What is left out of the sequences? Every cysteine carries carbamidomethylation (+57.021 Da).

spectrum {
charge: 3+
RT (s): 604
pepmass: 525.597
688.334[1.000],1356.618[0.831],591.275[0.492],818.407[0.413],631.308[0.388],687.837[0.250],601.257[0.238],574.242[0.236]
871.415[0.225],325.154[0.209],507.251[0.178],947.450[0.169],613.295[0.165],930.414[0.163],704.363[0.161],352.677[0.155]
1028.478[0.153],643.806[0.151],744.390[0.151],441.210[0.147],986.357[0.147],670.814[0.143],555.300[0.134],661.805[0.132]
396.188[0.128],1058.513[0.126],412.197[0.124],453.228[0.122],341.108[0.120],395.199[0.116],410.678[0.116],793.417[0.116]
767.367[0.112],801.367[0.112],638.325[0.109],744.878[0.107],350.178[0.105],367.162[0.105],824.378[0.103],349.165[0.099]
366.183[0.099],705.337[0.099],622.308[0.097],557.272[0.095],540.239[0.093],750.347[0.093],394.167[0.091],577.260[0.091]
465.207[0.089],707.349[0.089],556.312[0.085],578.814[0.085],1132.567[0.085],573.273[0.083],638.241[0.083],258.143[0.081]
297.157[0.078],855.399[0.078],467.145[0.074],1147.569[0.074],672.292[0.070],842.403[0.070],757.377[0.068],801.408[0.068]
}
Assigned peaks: b(3)-H2O (297.16); y(3) (349.17); y(6) 2+ (352.68); y(5)-H2O (573.27); y(5)-NH3 (574.24); y(5) (591.28); y(11)-NH3 2+ (622.31); y(12) 2+ (687.84); y(6) (704.36); y(13) 2+ (744.39); b(7) (757.38); y(7)-NH3 (801.37); y(7) (818.41); b(8) (871.42); y(8)-NH3 (930.41); y(8) (947.45); y(9)-NH3 (1058.51)
Leading candidate: SLNNAKENINQDSK
Estimated confidence: 99%
Molecular formula: C63H107N21O26
Backbone bonds with an ion: 7 of 13
Order taken from the database: N3-K6, N10-Q11, D12-K14

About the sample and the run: Sample: Flavobacterium johnsoniae. Conditions of this sample: medium: CYE medium. The peptides come from proteins digested with trypsin. The mass spectrometer was timsTOF Pro.